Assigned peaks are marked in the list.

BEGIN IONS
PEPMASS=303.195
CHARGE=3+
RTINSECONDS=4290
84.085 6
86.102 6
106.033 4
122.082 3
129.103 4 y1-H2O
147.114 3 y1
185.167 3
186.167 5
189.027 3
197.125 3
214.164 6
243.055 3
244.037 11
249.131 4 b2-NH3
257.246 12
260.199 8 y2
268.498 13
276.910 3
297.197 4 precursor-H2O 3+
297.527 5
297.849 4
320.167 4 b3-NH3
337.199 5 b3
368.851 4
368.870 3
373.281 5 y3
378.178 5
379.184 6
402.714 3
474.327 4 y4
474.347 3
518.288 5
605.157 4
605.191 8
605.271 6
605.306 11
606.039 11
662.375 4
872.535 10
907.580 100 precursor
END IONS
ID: KHAPTILK
How sure: probable, 90%
Close rivals: none
Mods: none
Formula: C42H74N12O10
Calculated mass: 906.5651 Da
Bond coverage: 5 of 7
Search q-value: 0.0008
Neutral mass: 906.563 Da

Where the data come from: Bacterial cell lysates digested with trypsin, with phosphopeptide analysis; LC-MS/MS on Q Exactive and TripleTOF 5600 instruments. Experimental condition: organism: Helicobacter pylori. The protease used was trypsin.